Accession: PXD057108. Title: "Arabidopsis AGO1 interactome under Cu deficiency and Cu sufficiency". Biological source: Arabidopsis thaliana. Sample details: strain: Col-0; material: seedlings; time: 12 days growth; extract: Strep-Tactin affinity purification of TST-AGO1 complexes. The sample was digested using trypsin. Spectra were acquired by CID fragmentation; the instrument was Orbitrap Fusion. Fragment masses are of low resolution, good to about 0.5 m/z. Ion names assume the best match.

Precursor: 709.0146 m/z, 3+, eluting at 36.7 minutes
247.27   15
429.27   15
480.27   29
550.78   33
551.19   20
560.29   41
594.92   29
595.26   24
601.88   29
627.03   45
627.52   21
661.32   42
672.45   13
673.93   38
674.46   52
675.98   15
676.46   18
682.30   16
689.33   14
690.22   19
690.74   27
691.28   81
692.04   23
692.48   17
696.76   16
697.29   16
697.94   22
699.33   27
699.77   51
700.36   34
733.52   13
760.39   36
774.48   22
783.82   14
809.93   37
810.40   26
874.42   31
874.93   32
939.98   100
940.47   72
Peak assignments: 560.29 is y_5; 661.32 is y_6; 774.48 is y_7; 480.27 is y_9²⁺; 601.88 is y_11²⁺; 760.39 is y_14²⁺; 809.93 is y_15²⁺; 874.42 is y_16²⁺; 939.98 is y_17²⁺; 627.03 is y_17³⁺; 247.27 is b_2; 676.46 is b_12²⁺; 783.82 is b_14²⁺
ID: VFMEVDSDKDGKITGEQAR 99%
Modified residues: none
Monoisotopic mass: 2124.0157 Da
Error: +2.9 ppm
Share of listed intensity explained: 37%
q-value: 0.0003